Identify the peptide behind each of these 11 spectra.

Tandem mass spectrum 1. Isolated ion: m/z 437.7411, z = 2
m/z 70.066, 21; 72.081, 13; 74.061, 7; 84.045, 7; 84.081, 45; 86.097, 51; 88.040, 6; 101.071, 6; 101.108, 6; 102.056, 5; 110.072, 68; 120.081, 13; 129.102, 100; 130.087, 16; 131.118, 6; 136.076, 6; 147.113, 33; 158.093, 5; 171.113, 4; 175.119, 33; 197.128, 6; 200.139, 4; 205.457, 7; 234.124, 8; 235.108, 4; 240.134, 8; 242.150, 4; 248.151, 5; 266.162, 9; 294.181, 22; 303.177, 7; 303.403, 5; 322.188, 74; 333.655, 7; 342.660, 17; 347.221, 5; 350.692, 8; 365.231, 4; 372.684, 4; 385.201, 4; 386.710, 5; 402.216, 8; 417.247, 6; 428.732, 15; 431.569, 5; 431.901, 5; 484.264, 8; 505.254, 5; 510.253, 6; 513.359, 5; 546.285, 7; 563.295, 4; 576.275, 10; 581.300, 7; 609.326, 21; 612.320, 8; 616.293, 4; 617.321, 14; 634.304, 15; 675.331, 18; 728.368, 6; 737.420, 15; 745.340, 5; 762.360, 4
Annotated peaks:
- y1 +K, 147.11
- y2 +F, 294.18
- y4 +SE, 510.25
- y5 +V, 609.33
- y6 +K, 737.42
- b2 +HK, 266.16
- b3 +V, 365.23
- b5 +SE, 581.30
- b6 +F, 728.37
- y1-18, 129.10
- y1-17, 130.09
- b2-18, 248.15
- b3-18, 347.22
- b5-18, 563.30
- prec-18(2+), 428.73
- immonium V, 72.08
- immonium E-18, 84.05
- immonium K-17, 84.08
- immonium K, 101.11
- immonium E, 102.06
- immonium H, 110.07
- immonium F, 120.08
Peptide call: HKVSEFK
ID confidence: almost certain, 98%
Modifications: none | Matched intensity: 49%

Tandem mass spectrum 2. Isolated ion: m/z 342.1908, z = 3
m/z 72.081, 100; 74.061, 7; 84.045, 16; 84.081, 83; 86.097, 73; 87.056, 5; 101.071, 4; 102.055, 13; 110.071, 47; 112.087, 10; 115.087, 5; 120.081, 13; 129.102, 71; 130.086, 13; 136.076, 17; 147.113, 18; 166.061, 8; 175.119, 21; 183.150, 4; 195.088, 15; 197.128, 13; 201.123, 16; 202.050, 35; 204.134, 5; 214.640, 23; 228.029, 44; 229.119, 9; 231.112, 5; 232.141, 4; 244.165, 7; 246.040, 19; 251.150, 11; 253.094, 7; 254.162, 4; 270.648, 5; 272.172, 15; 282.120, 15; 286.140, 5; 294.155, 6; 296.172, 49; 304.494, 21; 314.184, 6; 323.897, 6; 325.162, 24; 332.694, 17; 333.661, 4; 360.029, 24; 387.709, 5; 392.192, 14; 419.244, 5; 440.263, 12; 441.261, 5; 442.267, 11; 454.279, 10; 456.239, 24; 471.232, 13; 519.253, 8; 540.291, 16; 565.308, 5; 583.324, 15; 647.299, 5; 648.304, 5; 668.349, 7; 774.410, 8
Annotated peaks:
- y1 +K, 147.11
- y1(2+), 74.06
- y6, 774.41
- y6(2+), 387.71
- y7(2+) +H, 456.24
- y7(3+), 304.49
- b2 +IH, 251.15
- y1-18, 129.10
- y1-17, 130.09
- immonium E-18, 84.05
- immonium K-17, 84.08
- immonium L/I, 86.10
- immonium N, 87.06
- immonium E, 102.06
- immonium H, 110.07
- immonium R-17, 112.09
Peptide call: IHDENLRK
ID confidence: highly likely, 90%
Modifications: none | Matched intensity: 38%

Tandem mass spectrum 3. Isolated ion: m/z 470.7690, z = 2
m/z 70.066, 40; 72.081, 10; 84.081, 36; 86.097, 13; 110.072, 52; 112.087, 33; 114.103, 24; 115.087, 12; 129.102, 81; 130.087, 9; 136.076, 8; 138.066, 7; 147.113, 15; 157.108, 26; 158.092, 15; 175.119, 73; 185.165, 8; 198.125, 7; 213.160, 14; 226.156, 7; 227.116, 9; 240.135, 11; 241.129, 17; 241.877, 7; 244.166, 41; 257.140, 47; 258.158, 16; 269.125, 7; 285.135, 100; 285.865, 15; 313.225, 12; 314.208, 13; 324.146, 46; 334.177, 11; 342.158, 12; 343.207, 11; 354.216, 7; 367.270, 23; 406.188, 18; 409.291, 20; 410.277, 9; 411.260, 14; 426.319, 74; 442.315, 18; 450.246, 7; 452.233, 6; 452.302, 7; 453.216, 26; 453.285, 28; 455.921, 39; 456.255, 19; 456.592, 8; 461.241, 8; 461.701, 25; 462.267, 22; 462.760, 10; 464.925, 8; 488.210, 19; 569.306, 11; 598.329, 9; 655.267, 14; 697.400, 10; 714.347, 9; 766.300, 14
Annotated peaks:
- y1 +R, 175.12
- y3 +AP, 343.21
- y5 +PE, 569.31
- y6 +K, 697.40
- b5, 598.33
- y1-18, 157.11
- y1-17, 158.09
- b2-17, 227.12
- immonium P, 70.07
- immonium K-17, 84.08
- immonium R-17, 112.09
Peptide call: SRKPEAPR
ID confidence: highly likely, 90%
Modifications: none | Matched intensity: 20%

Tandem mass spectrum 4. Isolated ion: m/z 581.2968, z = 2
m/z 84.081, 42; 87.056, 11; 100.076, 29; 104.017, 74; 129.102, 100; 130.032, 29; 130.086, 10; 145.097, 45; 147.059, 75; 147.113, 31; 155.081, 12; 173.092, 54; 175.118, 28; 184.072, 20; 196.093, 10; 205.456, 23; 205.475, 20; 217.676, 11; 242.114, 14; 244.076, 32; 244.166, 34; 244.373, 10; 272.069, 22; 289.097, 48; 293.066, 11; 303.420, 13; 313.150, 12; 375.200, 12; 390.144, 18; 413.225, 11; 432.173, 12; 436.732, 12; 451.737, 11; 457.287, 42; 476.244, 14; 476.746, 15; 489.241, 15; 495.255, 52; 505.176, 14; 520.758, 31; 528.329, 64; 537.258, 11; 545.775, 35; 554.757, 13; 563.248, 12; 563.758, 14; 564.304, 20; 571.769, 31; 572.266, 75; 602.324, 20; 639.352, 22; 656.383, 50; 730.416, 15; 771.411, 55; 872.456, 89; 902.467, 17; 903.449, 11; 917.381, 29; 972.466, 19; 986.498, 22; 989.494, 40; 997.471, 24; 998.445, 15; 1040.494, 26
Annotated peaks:
- y1 +K, 147.11
- y3 +NN, 375.20
- y4 +N, 489.24
- y5 +L, 602.32
- y6 +K, 730.42
- y8 +GD, 902.47
- y8(2+), 451.74
- y9 +S, 989.49
- y9(2+), 495.26
- y10(2+) +T, 545.78
- b2 +AT, 173.09
- b5 +SGD, 432.17
- y1-18, 129.10
- y1-17, 130.09
- y9-17, 972.47
- y10-17(2+), 537.26
- b2-18, 155.08
- b3-18, 242.11
- b10-18, 997.47
- b10-17, 998.45
- a2, 145.10
- immonium K-17, 84.08
- immonium N, 87.06
Peptide call: ATSGDKLNNNK
ID confidence: almost certain, 99%
Modifications: none | Matched intensity: 34%

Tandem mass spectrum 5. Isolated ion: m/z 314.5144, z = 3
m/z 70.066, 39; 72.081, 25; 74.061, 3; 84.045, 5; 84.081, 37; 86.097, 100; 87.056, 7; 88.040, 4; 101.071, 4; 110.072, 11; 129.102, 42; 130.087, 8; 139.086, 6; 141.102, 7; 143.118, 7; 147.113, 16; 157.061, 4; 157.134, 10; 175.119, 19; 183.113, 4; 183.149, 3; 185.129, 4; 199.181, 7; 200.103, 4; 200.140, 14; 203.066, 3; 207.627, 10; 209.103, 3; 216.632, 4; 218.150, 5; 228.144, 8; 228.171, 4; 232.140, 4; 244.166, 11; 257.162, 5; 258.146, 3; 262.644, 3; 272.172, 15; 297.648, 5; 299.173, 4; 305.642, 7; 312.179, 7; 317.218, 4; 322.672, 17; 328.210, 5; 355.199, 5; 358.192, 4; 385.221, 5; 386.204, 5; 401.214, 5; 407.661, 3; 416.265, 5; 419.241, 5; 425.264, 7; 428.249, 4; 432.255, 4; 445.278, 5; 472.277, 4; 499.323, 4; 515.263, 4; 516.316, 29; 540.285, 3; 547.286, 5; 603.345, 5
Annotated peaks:
- y1 +R, 175.12
- y2 +G, 232.14
- y4 +SL, 432.26
- y4(2+), 216.63
- b2 +RA, 228.14
- y4-18(2+), 207.63
- internal GSL, 258.15
- immonium P, 70.07
- immonium L/I, 86.10
Peptide call: RAPAGGSLGR
ID confidence: highly likely, 90%
Modifications: none | Matched intensity: 30%

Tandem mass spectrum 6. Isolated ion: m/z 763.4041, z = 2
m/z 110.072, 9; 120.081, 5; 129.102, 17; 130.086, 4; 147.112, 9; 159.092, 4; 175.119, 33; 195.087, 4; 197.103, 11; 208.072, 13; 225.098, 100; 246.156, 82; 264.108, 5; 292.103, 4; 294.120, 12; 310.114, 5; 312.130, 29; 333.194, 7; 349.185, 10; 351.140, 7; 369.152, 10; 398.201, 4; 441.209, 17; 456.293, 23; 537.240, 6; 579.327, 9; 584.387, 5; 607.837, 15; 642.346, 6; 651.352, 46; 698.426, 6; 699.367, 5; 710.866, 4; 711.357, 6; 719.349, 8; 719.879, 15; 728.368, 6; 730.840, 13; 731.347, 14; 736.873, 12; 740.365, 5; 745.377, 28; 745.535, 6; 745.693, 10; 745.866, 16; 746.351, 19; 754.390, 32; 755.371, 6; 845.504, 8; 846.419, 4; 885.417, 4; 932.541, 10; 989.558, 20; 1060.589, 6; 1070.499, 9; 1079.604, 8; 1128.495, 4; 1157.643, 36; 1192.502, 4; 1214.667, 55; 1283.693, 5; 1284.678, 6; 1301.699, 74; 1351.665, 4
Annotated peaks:
- y1 +R, 175.12
- y4 +PAI, 456.29
- y5 +K, 584.39
- y6 +N, 698.43
- y7 +F, 845.50
- y8 +S, 932.54
- y9 +G, 989.56
- y10 +A, 1060.59
- y11 +P, 1157.64
- y11(2+), 579.33
- y12 +G, 1214.67
- y12(2+), 607.84
- y13 +S, 1301.70
- y13(2+), 651.35
- y14(2+) +H, 719.88
- b2 +SH, 225.10
- b3 +S, 312.13
- b4 +G, 369.15
- b6 +PA, 537.24
- b11, 1070.50
- b14 +PAI, 1351.67
- y13-18, 1283.69
- y13-17, 1284.68
- y13-18(2+), 642.35
- b3-18, 294.12
- b4-18, 351.14
- a2, 197.10
- prec-18(2+), 754.39
- immonium H, 110.07
- immonium F, 120.08
Peptide call: SHSGPAGSFNKPAIR
ID confidence: almost certain, 99%
Modifications: none | Matched intensity: 62%

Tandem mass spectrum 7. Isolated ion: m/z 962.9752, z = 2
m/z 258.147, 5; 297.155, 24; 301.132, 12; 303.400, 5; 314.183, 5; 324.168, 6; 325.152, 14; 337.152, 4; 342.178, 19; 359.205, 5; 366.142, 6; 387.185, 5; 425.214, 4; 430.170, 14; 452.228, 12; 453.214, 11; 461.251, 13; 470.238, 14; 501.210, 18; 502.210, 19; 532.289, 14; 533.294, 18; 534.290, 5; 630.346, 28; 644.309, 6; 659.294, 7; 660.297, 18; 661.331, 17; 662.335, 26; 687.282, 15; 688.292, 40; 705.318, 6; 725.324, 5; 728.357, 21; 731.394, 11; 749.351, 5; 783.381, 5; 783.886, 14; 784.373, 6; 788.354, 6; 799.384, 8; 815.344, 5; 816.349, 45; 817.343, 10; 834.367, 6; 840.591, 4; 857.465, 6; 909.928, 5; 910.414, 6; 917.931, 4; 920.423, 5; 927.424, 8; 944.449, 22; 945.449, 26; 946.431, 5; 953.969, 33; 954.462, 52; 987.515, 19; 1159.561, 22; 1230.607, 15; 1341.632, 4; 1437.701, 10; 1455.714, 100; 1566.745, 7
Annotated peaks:
- y4, 533.29
- y5 +P, 630.35
- y6 +T, 731.39
- y9 +GAQ, 987.52
- y11 +GD, 1159.56
- y12 +A, 1230.61
- y14 +PQ, 1455.71
- y14(2+), 728.36
- b4, 342.18
- b5 +Q, 470.24
- y2-18, 258.15
- y3-18, 387.19
- y13-17, 1341.63
- y14-18, 1437.70
- y15-17, 1566.75
- y15-18(2+), 783.38
- b4-18, 324.17
- b4-17, 325.15
- b5-18, 452.23
- b5-17, 453.21
- b8-17, 749.35
- b10-18, 920.42
- a4, 314.18
- prec-18(2+), 953.97
- prec-17(2+), 954.46
- internal PQA, 297.16
- internal QPQA, 425.21
Peptide call: QGGVQPQAGDGAQTPKEEK
ID confidence: highly likely, 90%
Modifications: none | Matched intensity: 52%

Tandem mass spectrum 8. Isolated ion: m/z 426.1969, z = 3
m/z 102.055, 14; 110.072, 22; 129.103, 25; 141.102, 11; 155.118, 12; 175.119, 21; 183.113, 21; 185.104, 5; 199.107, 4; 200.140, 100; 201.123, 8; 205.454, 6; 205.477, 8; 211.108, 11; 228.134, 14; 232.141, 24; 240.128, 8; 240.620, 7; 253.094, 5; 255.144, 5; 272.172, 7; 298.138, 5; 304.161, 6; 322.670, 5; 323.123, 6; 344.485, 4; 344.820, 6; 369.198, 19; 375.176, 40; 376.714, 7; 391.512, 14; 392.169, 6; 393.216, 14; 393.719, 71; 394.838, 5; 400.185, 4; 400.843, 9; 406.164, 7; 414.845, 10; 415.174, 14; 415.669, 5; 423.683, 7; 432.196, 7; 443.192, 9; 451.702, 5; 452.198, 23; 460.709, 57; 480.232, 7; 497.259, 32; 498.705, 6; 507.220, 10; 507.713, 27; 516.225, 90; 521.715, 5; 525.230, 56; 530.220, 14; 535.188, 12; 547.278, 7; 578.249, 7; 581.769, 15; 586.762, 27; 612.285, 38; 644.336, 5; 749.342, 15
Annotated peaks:
- y1 +R, 175.12
- y2 +G, 232.14
- y3 +H, 369.20
- y3(2+), 185.10
- y4 +Q, 497.26
- y5 +D, 612.29
- y6 +H, 749.34
- y6(2+), 375.18
- y7(2+) +N, 432.20
- y8(2+) +G, 460.71
- y9(2+) +E, 525.23
- y10(2+) +L, 581.77
- b2 +NL, 228.13
- y4-17, 480.23
- y4-17(2+), 240.62
- y7-17(2+), 423.68
- y8-18(2+), 451.70
- y8-17(2+), 452.20
- y9-18(2+), 516.23
- b2-17, 211.11
- a2, 200.14
- internal HD, 253.09
- immonium E, 102.06
- immonium H, 110.07
Peptide call: NLEGNHDQHGR
ID confidence: almost certain, 99%
Modifications: none | Matched intensity: 59%

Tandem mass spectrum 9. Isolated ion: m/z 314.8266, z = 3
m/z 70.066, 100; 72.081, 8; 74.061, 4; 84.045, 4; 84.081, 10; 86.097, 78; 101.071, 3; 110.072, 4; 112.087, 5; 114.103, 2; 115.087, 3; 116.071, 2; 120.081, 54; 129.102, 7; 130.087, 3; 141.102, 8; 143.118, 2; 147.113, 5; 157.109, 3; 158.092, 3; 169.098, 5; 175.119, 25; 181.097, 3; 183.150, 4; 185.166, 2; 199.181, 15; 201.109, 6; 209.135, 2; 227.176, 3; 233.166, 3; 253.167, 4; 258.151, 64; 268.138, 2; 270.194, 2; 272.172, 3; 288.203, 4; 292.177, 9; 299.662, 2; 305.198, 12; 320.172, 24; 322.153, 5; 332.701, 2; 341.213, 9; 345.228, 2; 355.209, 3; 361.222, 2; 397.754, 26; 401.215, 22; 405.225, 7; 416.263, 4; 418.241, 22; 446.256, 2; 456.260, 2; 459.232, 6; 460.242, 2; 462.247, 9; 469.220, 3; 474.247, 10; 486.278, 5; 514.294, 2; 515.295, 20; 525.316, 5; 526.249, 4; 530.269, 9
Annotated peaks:
- y1 +R, 175.12
- y2 +M(ox), 322.15
- y3 +F, 469.22
- y4 +G, 526.25
- b2 +RY, 320.17
- b4 +PG, 474.25
- y1-18, 157.11
- y1-17, 158.09
- y3-64, 405.23
- y4-64, 462.25
- a2, 292.18
- immonium P, 70.07
- immonium R-17, 112.09
- immonium F, 120.08
Peptide call: RYPGFM(ox)R
ID confidence: almost certain, 99%
Modifications: oxidation on M6 | Matched intensity: 38%

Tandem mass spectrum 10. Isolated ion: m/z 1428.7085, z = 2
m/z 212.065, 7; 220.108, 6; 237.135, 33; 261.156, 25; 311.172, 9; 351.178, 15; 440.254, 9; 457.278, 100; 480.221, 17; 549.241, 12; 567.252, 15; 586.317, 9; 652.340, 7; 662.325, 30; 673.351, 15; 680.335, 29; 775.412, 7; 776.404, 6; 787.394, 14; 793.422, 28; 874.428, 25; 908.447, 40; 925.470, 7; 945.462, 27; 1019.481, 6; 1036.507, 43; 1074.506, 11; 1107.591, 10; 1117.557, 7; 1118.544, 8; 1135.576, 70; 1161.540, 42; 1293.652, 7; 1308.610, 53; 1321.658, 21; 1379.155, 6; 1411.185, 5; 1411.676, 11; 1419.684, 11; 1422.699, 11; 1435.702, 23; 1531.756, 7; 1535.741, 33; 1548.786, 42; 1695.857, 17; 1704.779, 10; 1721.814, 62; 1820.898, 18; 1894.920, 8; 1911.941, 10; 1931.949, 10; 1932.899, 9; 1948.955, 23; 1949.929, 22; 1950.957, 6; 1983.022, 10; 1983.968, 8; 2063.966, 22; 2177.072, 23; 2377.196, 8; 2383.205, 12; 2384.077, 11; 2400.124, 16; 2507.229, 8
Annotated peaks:
- y2 +NK, 261.16
- y4 +PV, 457.28
- y5 +E, 586.32
- y6 +S, 673.35
- y7 +N, 787.39
- y8 +S, 874.43
- y9 +A, 945.46
- y10 +E, 1074.51
- y11 +S, 1161.54
- y12 +F, 1308.61
- y14 +NI, 1535.74
- y15 +W, 1721.81
- y16 +V, 1820.90
- y17 +Q, 1948.96
- y18 +D, 2063.97
- y19 +L, 2177.07
- y21 +SI, 2377.20
- y24(2+) +HNE, 1379.16
- b2 +VH, 237.14
- b3 +N, 351.18
- b4 +E, 480.22
- b5 +S, 567.25
- b6 +I, 680.34
- b7 +L, 793.42
- b8 +D, 908.45
- b9 +Q, 1036.51
- b10 +V, 1135.58
- b11 +W, 1321.66
- b12 +N, 1435.70
- b13 +I, 1548.79
- b14 +F, 1695.86
- b16 +SE, 1911.94
- b21, 2400.12
- y4-17, 440.25
- y15-17, 1704.78
- b5-18, 549.24
- b6-18, 662.33
- b7-18, 775.41
- b7-17, 776.40
- b9-17, 1019.48
- b10-18, 1117.56
- b10-17, 1118.54
- b13-17, 1531.76
- b16-17, 1894.92
- a6, 652.34
- prec-18(2+), 1419.68
- internal PVN, 311.17
Peptide call: VHNESILDQVWNIFSEASNSEPVNK
ID confidence: highly likely, 90%
Modifications: none | Matched intensity: 87%

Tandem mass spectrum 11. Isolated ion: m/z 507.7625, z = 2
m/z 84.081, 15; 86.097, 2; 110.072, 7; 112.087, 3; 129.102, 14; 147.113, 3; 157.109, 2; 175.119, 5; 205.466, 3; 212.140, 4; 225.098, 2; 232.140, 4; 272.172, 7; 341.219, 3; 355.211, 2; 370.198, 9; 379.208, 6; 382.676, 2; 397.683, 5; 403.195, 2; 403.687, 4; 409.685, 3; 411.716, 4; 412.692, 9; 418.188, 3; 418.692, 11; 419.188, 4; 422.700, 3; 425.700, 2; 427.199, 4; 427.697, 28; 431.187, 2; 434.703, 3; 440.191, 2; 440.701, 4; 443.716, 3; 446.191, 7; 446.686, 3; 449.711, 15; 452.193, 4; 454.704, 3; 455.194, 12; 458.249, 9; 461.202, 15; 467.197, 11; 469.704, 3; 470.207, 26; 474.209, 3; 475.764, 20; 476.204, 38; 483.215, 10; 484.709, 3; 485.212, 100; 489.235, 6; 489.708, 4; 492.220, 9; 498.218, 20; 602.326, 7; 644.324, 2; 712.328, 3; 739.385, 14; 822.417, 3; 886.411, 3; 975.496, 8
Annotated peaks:
- y1 +R, 175.12
- y2 +G, 232.14
- y4 +QE, 489.24
- y5 +L, 602.33
- y6 +H, 739.39
- y6(2+), 370.20
- y7 +M(ox), 886.41
- y7(2+), 443.72
- y1-18, 157.11
- y7-64, 822.42
- y7-64(2+), 411.72
- y7-18(2+), 434.70
- b2-64, 212.14
- prec-64(2+), 475.76
- immonium K-17, 84.08
- immonium L/I, 86.10
- immonium H, 110.07
- immonium R-17, 112.09
Peptide call: KM(ox)HLQEGR
ID confidence: highly likely, 90%
Modifications: oxidation on M2 | Matched intensity: 21%

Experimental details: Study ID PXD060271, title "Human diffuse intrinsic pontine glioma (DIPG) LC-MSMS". Biological source: Homo sapiens. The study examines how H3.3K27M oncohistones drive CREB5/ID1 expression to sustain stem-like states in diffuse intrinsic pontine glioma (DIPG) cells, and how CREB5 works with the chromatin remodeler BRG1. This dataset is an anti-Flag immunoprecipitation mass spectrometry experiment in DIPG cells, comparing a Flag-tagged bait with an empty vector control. Proteolysis: trypsin. Spectra were recorded on Q Exactive HF using HCD fragmentation.